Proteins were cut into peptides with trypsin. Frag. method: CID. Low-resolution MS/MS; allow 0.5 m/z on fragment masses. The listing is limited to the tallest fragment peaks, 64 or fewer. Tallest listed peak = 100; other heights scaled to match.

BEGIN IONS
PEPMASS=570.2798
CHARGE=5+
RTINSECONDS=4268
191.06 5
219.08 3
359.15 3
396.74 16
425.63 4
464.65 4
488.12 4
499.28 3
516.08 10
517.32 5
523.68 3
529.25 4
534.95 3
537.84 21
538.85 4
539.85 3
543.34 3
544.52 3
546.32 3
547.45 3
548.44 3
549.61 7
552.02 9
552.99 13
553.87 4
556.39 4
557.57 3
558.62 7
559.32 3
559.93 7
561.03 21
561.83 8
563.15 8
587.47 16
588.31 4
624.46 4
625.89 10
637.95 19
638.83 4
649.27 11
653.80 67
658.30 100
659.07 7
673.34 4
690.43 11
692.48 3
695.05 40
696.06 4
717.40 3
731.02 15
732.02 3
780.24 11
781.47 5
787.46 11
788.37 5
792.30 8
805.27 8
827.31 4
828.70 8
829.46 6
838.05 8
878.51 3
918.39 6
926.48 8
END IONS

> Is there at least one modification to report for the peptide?
No, there is none to report.

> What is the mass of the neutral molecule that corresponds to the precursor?
Take the m/z, subtract 1.00728, multiply what remains by 5, and you get 2846.363 Da.

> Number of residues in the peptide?
Residue count: 24.

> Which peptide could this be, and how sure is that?
AFEYFDKDHSGYITVDELEEALKK (confidence 0.99)

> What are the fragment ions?
y6 at 717.40, y9++ +DEL at 537.84, y10++ +V at 587.47, y11++ +T at 637.95, b2 +AF at 219.08, b5 +EYF at 658.30, b11++ at 649.27, b13++ +YI at 787.46, b14++ +T at 838.05, b12++ or y19+++ at 731.02

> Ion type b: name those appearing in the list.
b2, b5, b11, b13 and b14.